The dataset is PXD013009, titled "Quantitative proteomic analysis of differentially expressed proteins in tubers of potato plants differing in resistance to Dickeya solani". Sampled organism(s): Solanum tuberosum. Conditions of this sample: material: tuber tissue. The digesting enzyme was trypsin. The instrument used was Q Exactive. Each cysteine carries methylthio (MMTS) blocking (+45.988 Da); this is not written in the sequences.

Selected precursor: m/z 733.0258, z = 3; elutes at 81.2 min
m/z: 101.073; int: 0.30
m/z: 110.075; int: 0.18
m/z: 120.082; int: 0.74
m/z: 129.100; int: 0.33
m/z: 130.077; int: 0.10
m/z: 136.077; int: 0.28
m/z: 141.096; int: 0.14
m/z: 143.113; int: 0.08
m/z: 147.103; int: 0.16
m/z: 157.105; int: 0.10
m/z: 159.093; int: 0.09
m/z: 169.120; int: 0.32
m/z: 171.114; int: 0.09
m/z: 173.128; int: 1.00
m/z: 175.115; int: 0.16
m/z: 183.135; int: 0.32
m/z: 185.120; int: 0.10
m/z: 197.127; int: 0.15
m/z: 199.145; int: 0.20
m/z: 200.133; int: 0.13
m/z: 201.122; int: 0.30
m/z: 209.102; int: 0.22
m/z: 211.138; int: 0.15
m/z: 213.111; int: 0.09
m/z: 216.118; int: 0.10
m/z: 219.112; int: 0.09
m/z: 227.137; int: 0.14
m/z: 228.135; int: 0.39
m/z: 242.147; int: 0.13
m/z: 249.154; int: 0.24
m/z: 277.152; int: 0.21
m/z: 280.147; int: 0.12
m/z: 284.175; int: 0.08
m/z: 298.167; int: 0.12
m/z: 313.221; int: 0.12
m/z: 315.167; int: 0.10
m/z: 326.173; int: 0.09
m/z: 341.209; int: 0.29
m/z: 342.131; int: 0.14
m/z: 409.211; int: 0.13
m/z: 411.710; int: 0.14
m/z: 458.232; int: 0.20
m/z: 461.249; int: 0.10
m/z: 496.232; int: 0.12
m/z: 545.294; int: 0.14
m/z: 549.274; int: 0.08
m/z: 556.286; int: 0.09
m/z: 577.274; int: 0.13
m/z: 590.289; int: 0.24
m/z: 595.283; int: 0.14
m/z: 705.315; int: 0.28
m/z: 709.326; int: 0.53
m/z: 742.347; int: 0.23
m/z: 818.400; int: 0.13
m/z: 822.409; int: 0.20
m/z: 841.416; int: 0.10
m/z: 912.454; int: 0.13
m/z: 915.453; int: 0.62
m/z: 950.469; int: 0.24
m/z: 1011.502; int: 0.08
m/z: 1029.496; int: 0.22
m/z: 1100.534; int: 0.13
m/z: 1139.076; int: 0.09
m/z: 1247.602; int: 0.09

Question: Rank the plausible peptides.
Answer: AHAESVNLQFANPLDENTAR, probability 99%

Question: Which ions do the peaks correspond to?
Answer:
120.08 → immonium F
209.10 → b2
326.17 → int PLD
411.71 → b8++
458.23 → y8++
461.25 → y4
549.27 → b10++
577.27 → b6-H2O
590.29 → y5
595.28 → b6
705.32 → y6
709.33 → b7
818.40 → y7
822.41 → b8
915.45 → y8
950.47 → b9
1029.50 → y9
1100.53 → y10
1247.60 → y11

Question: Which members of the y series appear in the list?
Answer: y4, y5, y6, y7, y8, y9, y10 and y11.

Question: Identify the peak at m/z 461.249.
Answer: mz=461.249; ion=y4; description=the last 4 residues (NTAR), charge 1+